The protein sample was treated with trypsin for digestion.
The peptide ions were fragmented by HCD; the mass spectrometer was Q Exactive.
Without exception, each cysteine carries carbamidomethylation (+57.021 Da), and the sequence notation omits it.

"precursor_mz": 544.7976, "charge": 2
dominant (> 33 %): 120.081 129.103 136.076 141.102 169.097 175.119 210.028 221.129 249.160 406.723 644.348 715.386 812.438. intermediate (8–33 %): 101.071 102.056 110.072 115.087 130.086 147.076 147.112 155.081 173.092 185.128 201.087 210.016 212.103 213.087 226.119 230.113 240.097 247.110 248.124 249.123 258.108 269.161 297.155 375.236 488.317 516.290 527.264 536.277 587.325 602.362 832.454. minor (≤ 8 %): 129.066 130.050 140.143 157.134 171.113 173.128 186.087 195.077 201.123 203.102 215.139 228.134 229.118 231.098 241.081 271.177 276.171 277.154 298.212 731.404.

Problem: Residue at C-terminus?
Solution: That is arginine (R).

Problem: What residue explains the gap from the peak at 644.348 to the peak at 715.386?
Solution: Observed 71.038, residue mass 71.037, matched to alanine (A).

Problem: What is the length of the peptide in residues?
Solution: 11 residues in total.

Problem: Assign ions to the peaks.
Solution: 175.119 [y(1)], 516.290 [y(5)], 587.325 [y(6)], 644.348 [y(7)], 715.386 [y(8)], 812.438 [y(9)], 406.723 [y(9)++], 277.154 [b(2)], 249.160 [a(2)], 186.087 [internal-GAG], 226.119 [internal-PAG], 297.155 [internal-PAGA], 101.071 [Q immonium], 136.076 [Y immonium]

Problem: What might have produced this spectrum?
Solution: {"LYPAGAGQVGR": "99%"}

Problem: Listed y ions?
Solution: y1, y5, y6, y7, y8 and y9.

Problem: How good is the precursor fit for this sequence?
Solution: Expected m/z 544.7960; deviation +2.9 ppm.

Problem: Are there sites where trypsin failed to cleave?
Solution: Zero.

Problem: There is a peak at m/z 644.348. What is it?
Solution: The m/z 644.348 peak is y(7), meaning the last 7 residues (GAGQVGR), charge 1+.